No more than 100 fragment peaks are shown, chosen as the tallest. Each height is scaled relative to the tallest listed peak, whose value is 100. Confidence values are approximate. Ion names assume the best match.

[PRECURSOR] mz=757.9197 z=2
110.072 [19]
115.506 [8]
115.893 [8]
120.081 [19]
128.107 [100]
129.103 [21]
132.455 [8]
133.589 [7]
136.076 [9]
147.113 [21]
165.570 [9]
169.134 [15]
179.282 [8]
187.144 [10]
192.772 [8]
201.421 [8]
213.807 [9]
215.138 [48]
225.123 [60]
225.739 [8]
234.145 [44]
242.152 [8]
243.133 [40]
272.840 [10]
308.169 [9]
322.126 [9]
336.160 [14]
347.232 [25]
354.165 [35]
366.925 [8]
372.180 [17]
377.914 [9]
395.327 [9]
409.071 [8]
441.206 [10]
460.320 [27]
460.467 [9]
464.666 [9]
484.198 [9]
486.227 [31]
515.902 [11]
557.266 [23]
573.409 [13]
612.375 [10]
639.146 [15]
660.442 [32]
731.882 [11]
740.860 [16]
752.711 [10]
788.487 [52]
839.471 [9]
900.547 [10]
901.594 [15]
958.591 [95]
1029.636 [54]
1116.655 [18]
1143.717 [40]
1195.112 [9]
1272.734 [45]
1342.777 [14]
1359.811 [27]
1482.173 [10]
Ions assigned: y(1)+ +K (147.113), y(2)+ +S (234.145), y(3)+ +L (347.232), y(4)+ +L (460.320), y(5)+ +L (573.409), y(6)+ +S (660.442), y(7)+ +Q (788.487), y(8)+ +I (901.594), y(9)+ +G (958.591), y(10)+ +A (1029.636), y(12)+ +EN (1272.734), b(2)+ +(+42.01)-LS (243.133), b(3)+ +E (372.180), b(4)+ +N (486.227), b(5)+ +A (557.266), y(1)-H2O+ (129.103), b(2)-H2O+ (225.123), b(3)-H2O+ (354.165), a(1)+ (128.107), a(2)+ (215.138), int(IQ) (242.152)
ID: (+42.01)-LSENAGIQSLLLSK (confidence 0.99)
Modified residues: acetylation on the N-terminus
Calculated mass: 1513.8352 Da
Precursor mass error: -6.8 ppm
Matched intensity: 63%
Cleavages seen: 12 of 13
Protein match: Ankycorbin (RAI14, Q9P0K7)
Protein's organism: Homo sapiens

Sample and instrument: Taxon: Homo sapiens. Digestion of the proteins employed trypsin. Fragmentation technique: HCD.